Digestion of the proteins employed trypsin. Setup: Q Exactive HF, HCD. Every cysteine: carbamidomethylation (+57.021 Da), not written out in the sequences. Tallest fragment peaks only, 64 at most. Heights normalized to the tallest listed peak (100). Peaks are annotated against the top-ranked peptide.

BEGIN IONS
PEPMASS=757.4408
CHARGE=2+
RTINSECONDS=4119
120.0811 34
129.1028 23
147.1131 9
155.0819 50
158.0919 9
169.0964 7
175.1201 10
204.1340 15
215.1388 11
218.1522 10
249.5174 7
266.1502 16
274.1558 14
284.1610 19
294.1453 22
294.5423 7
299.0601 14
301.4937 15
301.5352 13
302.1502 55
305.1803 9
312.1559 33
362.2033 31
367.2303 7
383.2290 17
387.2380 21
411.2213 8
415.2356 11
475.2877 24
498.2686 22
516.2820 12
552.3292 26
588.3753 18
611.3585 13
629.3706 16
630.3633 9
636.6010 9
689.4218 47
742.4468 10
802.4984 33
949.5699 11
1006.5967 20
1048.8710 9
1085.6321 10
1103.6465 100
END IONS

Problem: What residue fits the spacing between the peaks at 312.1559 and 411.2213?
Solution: The peaks are 99.0654 apart, matching valine (V) with residue mass 99.0684.

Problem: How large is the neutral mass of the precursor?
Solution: 1512.867 Da, from (m/z − 1.00728) × 2.

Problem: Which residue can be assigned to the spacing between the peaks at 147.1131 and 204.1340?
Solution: The residue matching the gap of 57.0209 is glycine (G), residue mass 57.0215.

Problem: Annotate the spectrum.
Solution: 147.1131 = y1 +K, 204.1340 = y2 +G, 305.1803 = y3 +T, 362.2033 = y4 +G, 475.2877 = y5 +I, 588.3753 = y6 +L, 689.4218 = y7 +T, 802.4984 = y8 +L, 949.5699 = y9 +F, 1006.5967 = y10 +G, 1103.6465 = y11 +P, 552.3292 = y11²⁺, 312.1559 = b3 +[-17.0265]-QSI, 411.2213 = b4 +V, 129.1028 = y1-H2O, 1085.6321 = y11-H2O, 294.1453 = b3-H2O, 284.1610 = a3, 383.2290 = a4, 155.0819 = int(PG), 215.1388 = int(LT), 302.1502 = int(PGF), 415.2356 = int(PGFL), 516.2820 = int(PGFLT), 629.3706 = int(PGFLTL), 120.0811 = immonium F

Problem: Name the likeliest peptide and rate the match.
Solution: [-17.0265]-QSIVPGFLTLIGTGK
Confidence in the match: 0.99